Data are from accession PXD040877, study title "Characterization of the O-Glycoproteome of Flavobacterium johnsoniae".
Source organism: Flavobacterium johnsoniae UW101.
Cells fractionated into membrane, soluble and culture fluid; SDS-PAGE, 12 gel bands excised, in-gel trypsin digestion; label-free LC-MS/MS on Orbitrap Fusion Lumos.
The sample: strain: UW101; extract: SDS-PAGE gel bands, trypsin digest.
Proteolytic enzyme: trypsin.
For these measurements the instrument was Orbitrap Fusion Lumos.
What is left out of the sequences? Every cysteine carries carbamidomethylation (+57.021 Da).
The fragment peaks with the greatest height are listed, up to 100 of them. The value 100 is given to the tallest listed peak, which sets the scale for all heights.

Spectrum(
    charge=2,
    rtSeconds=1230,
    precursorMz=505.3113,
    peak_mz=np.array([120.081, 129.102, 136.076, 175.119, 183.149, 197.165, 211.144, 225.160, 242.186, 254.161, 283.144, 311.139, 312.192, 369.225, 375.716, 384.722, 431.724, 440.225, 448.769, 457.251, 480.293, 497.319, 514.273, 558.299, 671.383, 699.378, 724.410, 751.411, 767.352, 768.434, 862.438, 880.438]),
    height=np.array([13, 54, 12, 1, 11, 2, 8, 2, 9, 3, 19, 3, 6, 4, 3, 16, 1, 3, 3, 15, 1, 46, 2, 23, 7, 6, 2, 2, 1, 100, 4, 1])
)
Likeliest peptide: LKPITPGQR - 99%
Formula: C45H80N14O12 | Bonds covered: 6 of 8 | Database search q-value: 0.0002 | From protein: Large ribosomal subunit protein uL2 (rplB, A5FMZ7) | Residues: 6-14 | Precursor neutral mass: 1008.608 Da | Residues the ladder does not order: P6-Q8
Labelled peaks: 175.119 (y1), 183.149 (internal-PI-CO), 211.144 (internal-PI), 225.160 (b2-NH3), 242.186 (b2), 312.192 (internal-PIT), 375.716 (y7-H2O++), 384.722 (y7++), 440.225 (y4-NH3), 448.769 (y8++), 457.251 (y4), 558.299 (y5), 671.383 (y6), 751.411 (y7-NH3), 768.434 (y7)